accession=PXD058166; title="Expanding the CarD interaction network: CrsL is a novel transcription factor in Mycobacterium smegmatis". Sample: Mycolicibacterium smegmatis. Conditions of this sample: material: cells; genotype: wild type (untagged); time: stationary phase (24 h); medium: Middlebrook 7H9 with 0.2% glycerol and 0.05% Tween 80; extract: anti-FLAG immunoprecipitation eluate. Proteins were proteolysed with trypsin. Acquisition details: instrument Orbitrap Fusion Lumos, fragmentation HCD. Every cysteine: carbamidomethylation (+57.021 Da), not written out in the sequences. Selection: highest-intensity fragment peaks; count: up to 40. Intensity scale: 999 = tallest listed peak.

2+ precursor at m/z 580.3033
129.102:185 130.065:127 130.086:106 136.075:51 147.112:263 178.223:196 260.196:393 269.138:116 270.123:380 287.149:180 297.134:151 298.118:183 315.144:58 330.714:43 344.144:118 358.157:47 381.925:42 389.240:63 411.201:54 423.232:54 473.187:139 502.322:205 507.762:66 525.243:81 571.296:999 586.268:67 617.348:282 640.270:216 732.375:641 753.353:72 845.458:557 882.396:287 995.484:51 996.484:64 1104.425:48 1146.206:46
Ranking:
1) QWLDDLELK 99%
Molecular formula: C53H82N12O17
Monoisotopic mass: 1158.5921 Da
Matched intensity: 82%
Backbone bonds with an ion: 7 of 8
Species: Mycolicibacterium smegmatis
Marked peaks:
129.102 → y1-18
130.086 → y1-17
147.112 → y1
260.196 → y2
287.149 → a2
297.134 → b2-18
298.118 → b2-17
315.144 → b2
344.144 → LDD internal
358.157 → DLE internal
389.240 → y3
411.201 → b3-17
423.232 → y7^2+
473.187 → DDLE internal
502.322 → y4
507.762 → y8-17^2+
525.243 → b4-18
571.296 → prec-18^2+
617.348 → y5
640.270 → b5-18
732.375 → y6
753.353 → b6-18
845.458 → y7
882.396 → b7-18
995.484 → b8-18